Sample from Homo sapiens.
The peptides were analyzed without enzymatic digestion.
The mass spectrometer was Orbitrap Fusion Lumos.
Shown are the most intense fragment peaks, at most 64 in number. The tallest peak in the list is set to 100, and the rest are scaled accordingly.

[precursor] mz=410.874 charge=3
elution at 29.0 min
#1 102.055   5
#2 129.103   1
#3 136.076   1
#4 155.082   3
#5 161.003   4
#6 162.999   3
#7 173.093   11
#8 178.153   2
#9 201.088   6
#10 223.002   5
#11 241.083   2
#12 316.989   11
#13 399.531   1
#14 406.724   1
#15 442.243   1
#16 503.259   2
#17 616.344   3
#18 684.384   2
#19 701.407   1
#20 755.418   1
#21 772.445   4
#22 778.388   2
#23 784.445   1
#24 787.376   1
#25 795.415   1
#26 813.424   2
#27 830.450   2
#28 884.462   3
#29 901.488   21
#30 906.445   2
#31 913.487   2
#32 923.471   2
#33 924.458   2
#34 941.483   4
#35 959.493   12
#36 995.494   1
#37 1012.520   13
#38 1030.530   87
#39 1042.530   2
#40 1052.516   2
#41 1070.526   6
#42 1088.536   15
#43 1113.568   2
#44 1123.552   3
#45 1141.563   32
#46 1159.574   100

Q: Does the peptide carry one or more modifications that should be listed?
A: No reportable modification.

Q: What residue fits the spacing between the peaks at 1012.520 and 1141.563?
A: The interval measures 129.043 and matches glutamate (E), residue mass 129.043.

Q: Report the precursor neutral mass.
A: 1229.600 Da, calculated as (m/z − 1.00728) × 3.

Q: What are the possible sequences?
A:
- AEEERLRQEA	95%

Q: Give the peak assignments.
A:
y4: 503.259
y5: 616.344
y6: 772.445
y7: 901.488
y8: 1030.530
y9: 1159.574
b2: 201.088
b7: 884.462
b8: 1012.520
b9: 1141.563
y6-NH3: 755.418
y7-H2O^2+: 442.243
b8-NH3: 995.494
b9-H2O: 1123.552
a2: 173.093
a9: 1113.568
imm E: 102.055

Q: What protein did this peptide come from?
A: Eukaryotic translation initiation factor 3 subunit A (EIF3A, Q14152), residues 607 to 616.